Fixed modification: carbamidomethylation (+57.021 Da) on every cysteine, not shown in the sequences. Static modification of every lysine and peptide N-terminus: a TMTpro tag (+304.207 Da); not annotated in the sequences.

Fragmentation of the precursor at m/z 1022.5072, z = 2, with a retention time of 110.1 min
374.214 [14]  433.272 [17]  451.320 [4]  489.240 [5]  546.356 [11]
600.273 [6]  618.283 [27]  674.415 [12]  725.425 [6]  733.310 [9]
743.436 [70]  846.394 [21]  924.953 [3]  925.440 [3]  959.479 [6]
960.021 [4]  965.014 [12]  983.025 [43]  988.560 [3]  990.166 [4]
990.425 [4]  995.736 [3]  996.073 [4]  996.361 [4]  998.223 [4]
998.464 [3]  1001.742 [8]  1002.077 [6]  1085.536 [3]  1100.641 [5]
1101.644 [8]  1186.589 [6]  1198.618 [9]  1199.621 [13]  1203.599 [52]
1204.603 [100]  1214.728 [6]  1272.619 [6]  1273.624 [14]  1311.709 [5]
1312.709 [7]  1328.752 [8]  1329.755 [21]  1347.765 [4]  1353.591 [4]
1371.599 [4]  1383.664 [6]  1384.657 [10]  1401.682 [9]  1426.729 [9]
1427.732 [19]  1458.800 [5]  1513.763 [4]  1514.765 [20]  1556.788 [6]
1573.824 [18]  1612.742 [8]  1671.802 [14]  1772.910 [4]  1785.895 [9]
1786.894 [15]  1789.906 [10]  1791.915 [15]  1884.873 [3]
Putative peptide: QLQS[Phospho]PFILDEDQAR
Chance of being right: 99%
Calculated mass: 2042.9999 Da; Error: -0.0 ppm; Share of listed intensity explained: 41%; Protein match: UDP-N-acetylhexosamine pyrophosphorylase-like protein 1 (Uap1l1, Q3TW96); Protein positions: 487-500
Marked peaks: 374.214 [y3], 433.272 [b1], 489.240 [y4], 546.356 [b2], 600.273 [y5-H2O], 618.283 [y5], 674.415 [b3], 733.310 [y6], 743.436 [b4-H3PO4], 846.394 [y7], 959.479 [y8], 1085.536 [b6], 1100.641 [b7-H3PO4], 1198.618 [b7], 1199.621 [b7 isotope], 1203.599 [y10], 1272.619 [y11-H3PO4], 1311.709 [b8], 1312.709 [b8 isotope], 1328.752 [b9-H3PO4], 1426.729 [b9], 1513.763 [y13-H3PO4]

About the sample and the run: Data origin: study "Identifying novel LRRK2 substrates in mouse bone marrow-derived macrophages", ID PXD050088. The material is from Mus musculus. The sample: material: bone marrow-derived macrophages. The digest was prepared with trypsin. The fragmentation method was CID, and the measurements were made on Orbitrap Eclipse.